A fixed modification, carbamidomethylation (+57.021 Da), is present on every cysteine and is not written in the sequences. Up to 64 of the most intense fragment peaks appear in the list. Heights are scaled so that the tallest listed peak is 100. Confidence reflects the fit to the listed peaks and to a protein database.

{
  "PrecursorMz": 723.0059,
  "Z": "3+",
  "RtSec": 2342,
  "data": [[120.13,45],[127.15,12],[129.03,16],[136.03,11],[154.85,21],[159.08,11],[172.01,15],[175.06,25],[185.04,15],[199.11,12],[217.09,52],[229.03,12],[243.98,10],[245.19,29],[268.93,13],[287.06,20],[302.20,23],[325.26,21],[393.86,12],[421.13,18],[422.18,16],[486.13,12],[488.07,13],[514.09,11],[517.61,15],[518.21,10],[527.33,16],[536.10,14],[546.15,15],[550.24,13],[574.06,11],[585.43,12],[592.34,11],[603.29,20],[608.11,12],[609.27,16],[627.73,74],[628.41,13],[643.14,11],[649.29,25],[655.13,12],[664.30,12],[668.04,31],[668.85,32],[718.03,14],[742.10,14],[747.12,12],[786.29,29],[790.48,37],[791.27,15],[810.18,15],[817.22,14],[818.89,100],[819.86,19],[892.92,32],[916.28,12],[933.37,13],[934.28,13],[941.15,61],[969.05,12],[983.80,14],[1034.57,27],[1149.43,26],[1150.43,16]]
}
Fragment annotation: 175.06 y1 +R, 421.13 y3 +FV, 536.10 y4 +D, 649.29 y5 +I, 325.26 y5 2+, 786.29 y6 +H, 393.86 y6 2+, 933.37 y7 +F, 1034.57 y8 +T, 1149.43 y9 +D, 668.04 y10 2+ +W, 742.10 y11 2+ +F, 790.48 y12 2+ +P, 818.89 y13 2+ +G, 892.92 y14 2+ +F, 941.15 y15 2+ +P, 627.73 y15 3+, 287.06 b3 +DGN, 514.09 b5-NH3, 268.93 b3-H2O or y4 2+, 518.21 y4-H2O or y8 2+, 120.13 imm(F), 159.08 imm(W), 1150.43 y9 isotope
Leading candidate: DGNPFGPFWDTFHIDFVR (confidence 99%)
Modifications: none
Explained intensity: 52%
Bonds covered: 14 of 17
Protein match: GDP-fucose protein O-fucosyltransferase 1 (O-fut1, Q9V6X7)
Taxon: Drosophila melanogaster
Observed mass: 2165.996 Da
Stretches of unproven order: D1-N3, F16-V17

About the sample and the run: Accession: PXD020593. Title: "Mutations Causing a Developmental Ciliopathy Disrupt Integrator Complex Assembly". Organisms in this study: Drosophila melanogaster and Homo sapiens. Sample details: strain: S2. The proteins underwent trypsin digestion. Which instrument? Orbitrap Fusion. Fragment m/z values are accurate only to about 0.5.